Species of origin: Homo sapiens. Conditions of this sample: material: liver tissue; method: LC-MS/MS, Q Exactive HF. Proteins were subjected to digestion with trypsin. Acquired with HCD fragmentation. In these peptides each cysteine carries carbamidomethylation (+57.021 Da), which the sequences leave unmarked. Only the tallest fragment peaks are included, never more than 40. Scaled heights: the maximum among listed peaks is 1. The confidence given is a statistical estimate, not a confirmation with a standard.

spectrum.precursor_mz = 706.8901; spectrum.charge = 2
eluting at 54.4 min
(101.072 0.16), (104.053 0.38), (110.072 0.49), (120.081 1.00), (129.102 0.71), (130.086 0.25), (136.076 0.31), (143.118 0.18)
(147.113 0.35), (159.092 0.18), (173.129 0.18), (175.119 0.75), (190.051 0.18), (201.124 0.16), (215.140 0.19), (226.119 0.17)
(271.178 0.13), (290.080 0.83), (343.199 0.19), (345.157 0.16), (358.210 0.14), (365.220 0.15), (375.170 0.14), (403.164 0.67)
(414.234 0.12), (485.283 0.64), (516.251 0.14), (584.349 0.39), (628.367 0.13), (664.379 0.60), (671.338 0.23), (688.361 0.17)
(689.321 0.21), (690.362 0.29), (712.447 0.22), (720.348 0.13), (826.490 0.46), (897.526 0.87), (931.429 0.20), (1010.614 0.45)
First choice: (carb)-DMLLANKVPAAAR
Posterior probability: 99%
Modifications: carbamylation on the N-terminus; Elemental formula: C60H105N19O18S; Explained intensity: 45%; Observed mass: 1411.766 Da; Order not shown by the fragments: D1-M2, P9-A12
Interpreted peaks:
imm(M): 104.05
y1: 175.12
b2: 290.08
a3: 375.17
b3: 403.16
y5: 485.28
b4: 516.25
y6: 584.35
y7: 712.45
y8: 826.49
y9: 897.53
y10: 1010.61